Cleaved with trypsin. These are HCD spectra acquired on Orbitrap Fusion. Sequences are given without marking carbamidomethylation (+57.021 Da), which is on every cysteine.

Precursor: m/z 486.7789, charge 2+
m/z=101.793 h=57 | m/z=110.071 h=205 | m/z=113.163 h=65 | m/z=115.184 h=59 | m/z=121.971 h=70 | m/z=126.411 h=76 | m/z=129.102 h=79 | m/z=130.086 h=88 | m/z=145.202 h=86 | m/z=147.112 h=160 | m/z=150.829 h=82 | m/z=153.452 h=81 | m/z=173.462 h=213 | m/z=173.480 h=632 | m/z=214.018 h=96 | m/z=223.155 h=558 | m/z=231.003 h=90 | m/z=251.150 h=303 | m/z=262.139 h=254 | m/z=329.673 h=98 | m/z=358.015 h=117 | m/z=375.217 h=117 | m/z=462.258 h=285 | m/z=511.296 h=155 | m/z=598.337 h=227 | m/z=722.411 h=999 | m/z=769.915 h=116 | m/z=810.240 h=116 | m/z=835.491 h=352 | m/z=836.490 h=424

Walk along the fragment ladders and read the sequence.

Given a precursor m/z of 486.7789 and a charge of 2+, the neutral mass equals 971.543 Da.

Starting from water plus a proton (19.018), the y series reads from the C-terminus:
y1 147.112: +128.094 = K
y2 262.139: +115.027 = D
y3 375.217: +113.078 = L/I
y4 462.258: +87.041 = S
y6 722.411: +260.153 = a gap, perhaps F + L/I
y7 835.491: +113.080 = L/I
Gap from the last y ion to MH+: 137.06 = H

The b ladder begins at 1.007 (a proton) and is read from the N-terminus:
b2 251.150: +250.143 = a gap, perhaps H + L/I
b4 511.296: +260.146 = a gap, perhaps F + L/I
b5 598.337: +87.041 = S
Last b -> MH+ - H2O (whole peptide): 356.20 = a gap (residues unknown)

From these steps alone: HL[gap 260.146]SLDK. L = Leu or Ile.

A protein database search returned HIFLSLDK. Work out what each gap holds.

FL accounts for the 260.146 gap (calc. 260.152).
Whole peptide: calculated 971.544 Da, measured 971.543.

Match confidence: almost certain, 99%
Annotation:
mz,ion
110.071,Imm-H
129.102,y_1-H2O
130.086,y_1-NH3
147.112,y_1
223.155,a_2
251.150,b_2
262.139,y_2
375.217,y_3
462.258,y_4
511.296,b_4
598.337,b_5
722.411,y_6
835.491,y_7